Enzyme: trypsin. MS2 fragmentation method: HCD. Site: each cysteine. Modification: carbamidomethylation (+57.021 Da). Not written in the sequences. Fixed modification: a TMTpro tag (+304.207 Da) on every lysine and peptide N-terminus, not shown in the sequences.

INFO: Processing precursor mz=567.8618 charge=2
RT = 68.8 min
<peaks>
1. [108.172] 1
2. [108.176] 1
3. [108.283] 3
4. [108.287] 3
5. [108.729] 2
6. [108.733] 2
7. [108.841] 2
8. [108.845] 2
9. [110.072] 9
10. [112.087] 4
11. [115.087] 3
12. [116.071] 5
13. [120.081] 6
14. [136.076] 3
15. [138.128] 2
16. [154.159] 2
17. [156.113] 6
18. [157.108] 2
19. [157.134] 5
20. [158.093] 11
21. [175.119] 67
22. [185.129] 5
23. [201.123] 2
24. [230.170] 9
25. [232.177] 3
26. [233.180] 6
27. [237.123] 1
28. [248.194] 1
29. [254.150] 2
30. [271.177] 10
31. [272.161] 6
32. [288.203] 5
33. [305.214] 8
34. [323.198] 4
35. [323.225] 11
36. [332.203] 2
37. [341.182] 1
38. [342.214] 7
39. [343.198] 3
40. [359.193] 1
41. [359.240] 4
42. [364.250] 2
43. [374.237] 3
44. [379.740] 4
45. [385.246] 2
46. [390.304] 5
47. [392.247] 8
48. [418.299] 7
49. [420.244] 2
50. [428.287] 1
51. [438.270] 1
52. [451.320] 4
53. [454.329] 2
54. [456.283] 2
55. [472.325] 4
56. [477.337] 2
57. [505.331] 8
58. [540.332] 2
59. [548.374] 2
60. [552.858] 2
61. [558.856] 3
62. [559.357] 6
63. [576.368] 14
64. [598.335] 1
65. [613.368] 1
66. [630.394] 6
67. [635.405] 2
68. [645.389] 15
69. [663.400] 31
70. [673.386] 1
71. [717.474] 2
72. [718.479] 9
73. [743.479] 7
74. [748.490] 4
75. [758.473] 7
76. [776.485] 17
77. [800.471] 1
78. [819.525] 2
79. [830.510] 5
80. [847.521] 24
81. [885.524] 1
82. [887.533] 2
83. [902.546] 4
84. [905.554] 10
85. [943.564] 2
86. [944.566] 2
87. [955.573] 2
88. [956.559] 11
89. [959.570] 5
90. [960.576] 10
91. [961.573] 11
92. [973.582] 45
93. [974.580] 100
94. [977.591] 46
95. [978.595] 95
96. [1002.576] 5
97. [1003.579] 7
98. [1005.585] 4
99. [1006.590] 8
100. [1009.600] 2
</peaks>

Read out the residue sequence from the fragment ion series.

The precursor ion at m/z 567.8618 carries charge 2+, so its neutral mass is 1133.709 Da.

We read the y series from the C-terminus, starting from water plus a proton (19.018):
y1 175.119: +156.101 = R
y2 288.203: +113.084 = L/I
y3 359.240: +71.037 = A
y4 472.325: +113.085 = L/I
y5 559.357: +87.032 = S
y6 630.394: +71.037 = A
y7 743.479: +113.085 = L/I
Step from the last y ion to MH+: 391.24 = S with the terminal +304.21

Series: b; read from: N-terminus; start: a proton (1.007):
b1 392.247: +391.240 = S with the terminal +304.21
b2 505.331: +113.084 = L/I
b3 576.368: +71.037 = A
b4 663.400: +87.032 = S
b5 776.485: +113.085 = L/I
b6 847.521: +71.036 = A
Delta (MH+ - H2O - last b): 269.18 = perhaps L/I + R (order unknown)

The match is SLASLALR (calculated mass 1133.709 Da). Note that the steps do not separate L from I.

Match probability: 0.99
Peaks accounted for:
- y_1, 175.119
- b_4, 663.400
- b_6, 847.521
- b_5, 776.485
- b_4-H2O, 645.389
- b_3, 576.368
- y_1-NH3, 158.093
- y_2-NH3, 271.177
- b_1, 392.247
- tag ion, 305.214
- b_2, 505.331
- y_3-NH3, 342.214
- b_5-H2O, 758.473
- y_7, 743.479
- y_6, 630.394
- internal LAS, 272.161
- y_5, 559.357
- y_2, 288.203
- a_5, 748.490
- immonium R-NH3, 112.087
- y_3, 359.240
- y_4, 472.325
- internal ASLA, 343.198
- precursor-H2O²⁺, 558.856
- internal LAS-H2O, 254.150
- y_1-H2O, 157.108
- a_1, 364.250
- a_2, 477.337
- a_4, 635.405
- a_6, 819.525
- a_3, 548.374
- internal LASL, 385.246
- y_6-NH3, 613.368